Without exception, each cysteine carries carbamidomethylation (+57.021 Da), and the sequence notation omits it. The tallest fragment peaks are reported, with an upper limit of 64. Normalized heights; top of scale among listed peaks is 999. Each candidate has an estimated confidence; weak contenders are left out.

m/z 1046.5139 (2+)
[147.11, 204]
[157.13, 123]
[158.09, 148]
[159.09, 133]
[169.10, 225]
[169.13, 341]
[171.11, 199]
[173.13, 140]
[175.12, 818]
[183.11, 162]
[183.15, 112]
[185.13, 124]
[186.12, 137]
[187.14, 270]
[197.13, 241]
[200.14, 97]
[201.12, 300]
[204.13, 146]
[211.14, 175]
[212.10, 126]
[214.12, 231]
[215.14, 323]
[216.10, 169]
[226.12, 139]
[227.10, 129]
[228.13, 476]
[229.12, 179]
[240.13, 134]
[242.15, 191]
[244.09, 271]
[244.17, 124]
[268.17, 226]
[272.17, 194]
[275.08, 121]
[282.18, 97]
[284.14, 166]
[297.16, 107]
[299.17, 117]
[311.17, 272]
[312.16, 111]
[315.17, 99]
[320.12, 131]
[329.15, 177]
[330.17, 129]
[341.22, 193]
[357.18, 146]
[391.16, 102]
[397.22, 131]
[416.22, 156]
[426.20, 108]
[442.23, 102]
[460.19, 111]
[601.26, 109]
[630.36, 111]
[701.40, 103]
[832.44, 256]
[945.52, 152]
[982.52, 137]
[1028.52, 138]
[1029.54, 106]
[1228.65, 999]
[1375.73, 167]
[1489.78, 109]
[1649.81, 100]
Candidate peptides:
* LNSQCNFPWLMANVIER (0.99)
Theoretical neutral mass: 2091.0030 Da
Error: +4.9 ppm
Intensity explained: 34%
Bonds covered: 11 of 16
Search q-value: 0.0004
Protein match: 5'-nucleotidase (CHLRE_03g180450v5, A0A2K3DXP6)
Residues: 172-188
Organism: Chlamydomonas reinhardtii
Measured neutral mass: 2091.013 Da
Matched peaks: [(158.09, "y1-NH3"), (159.09, "W immonium"), (175.12, "y1"), (200.14, "a2"), (228.13, "b2"), (297.16, "b3-H2O"), (315.17, "b3"), (397.22, "PWL internal"), (426.20, "b4-NH3"), (630.36, "y5"), (701.40, "y6"), (832.44, "y7"), (945.52, "y8"), (1228.65, "y10"), (1375.73, "y11"), (1489.78, "y12"), (1649.81, "y13")]

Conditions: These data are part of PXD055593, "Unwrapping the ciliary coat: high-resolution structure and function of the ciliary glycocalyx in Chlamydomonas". In terms of species, the sample is from Chlamydomonas reinhardtii. The sample: strain: M32; genotype: wild type; material: isolated cilia. Digested with trypsin. Acquired on Q Exactive HF with HCD.